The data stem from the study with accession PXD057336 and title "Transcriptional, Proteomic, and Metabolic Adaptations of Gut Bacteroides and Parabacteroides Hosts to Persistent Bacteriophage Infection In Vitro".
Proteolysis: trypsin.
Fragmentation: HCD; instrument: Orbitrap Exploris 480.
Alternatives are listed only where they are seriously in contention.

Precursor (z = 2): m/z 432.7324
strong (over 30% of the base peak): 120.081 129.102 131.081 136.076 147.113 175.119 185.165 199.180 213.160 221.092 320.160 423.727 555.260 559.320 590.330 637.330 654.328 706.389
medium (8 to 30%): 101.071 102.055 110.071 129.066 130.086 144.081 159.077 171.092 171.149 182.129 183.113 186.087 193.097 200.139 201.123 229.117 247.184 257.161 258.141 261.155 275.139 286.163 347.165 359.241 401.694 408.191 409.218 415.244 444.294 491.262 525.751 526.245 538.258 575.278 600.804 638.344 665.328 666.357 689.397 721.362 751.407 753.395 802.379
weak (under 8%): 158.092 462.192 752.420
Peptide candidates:
1. SAFDGIVR, high
Modified residues: none; Molecular formula: C38H61N11O12; Theoretical neutral mass: 863.4501 Da; Explained intensity: 21%; Backbone bonds with an ion: 4 of 7; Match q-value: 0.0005
Peak annotations:
120.081	imm. F
131.081	a2
158.092	y1-NH3
159.077	b2
175.119	y1
257.161	y2-NH3
423.727	p-H2O²⁺
444.294	y4
559.320	y5
706.389	y6